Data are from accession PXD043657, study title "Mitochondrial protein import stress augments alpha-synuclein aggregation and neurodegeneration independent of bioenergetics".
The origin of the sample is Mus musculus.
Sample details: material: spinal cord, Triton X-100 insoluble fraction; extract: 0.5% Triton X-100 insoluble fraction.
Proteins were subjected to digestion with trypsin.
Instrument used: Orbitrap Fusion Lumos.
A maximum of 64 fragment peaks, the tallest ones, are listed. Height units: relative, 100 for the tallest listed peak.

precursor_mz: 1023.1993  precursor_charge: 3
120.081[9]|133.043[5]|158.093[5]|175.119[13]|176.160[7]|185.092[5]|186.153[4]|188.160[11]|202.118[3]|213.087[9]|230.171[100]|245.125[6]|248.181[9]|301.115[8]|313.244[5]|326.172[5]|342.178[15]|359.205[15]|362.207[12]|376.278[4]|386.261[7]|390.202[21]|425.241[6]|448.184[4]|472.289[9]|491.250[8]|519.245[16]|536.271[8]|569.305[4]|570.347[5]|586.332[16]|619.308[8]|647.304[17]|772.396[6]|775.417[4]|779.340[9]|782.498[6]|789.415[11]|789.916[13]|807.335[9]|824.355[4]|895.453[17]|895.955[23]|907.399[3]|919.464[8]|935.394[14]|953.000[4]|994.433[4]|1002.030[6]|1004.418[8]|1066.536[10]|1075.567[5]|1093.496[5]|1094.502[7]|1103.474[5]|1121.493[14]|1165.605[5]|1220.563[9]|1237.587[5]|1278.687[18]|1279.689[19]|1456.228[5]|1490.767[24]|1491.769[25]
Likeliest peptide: (tmt)-C(cam)EQC(cam)QSVVK(tmt)PDIVFFGENLPSR [almost certain]
Modifications: a TMT 6/10/11-plex tag on the N-terminus, carbamidomethylation on C1, carbamidomethylation on C4 and a TMT 6/10/11-plex tag on K9; Monoisotopic mass: 3066.5673 Da; Mass error: +2.9 ppm; Share of listed intensity explained: 85%; Bond coverage: 17 of 21; Protein match: NAD-dependent protein deacetylase sirtuin-2 (Sirt2, Q8VDQ8); Order not fixed by the main ion series: S6-V7, P10-D11, G16-E17, P20-S21
What each peak is:
* 175.12 = y1
* 359.21 = y3
* 472.29 = y4
* 586.33 = y5
* 772.40 = y7
* 919.46 = y8
* 1066.54 = y9
* 1165.61 = y10
* 1278.69 = y11
* 1490.77 = y13
* 390.20 = b1
* 519.25 = b2
* 647.30 = b3
* 807.34 = b4
* 935.39 = b5
* 1121.49 = b7
* 1220.56 = b8
* 789.42 = b9 2+
* 895.45 = b11 2+
* 158.09 = y1-NH3
* 245.13 = y2-NH3
* 342.18 = y3-NH3
* 569.31 = y5-NH3
* 1004.42 = b6-H2O
* 1103.47 = b7-H2O
* 362.21 = a1
* 491.25 = a2
* 619.31 = a3
* 779.34 = a4
* 907.40 = a5
* 1093.50 = a7
* 185.09 = internal PS
* 213.09 = internal PD
* 301.12 = internal GEN
* 326.17 = internal PDI
* 425.24 = internal PDIV
* 448.18 = internal FGEN
* 570.35 = internal K(tmt)PD
* 120.08 = immonium F
* 133.04 = immonium C(cam)
* 230.17 = whole tag
* 789.92 = b9 2+ iso1
* 895.96 = b11 2+ iso1
* 1094.50 = a7 iso1
* 1279.69 = y11 iso1
* 1491.77 = y13 iso1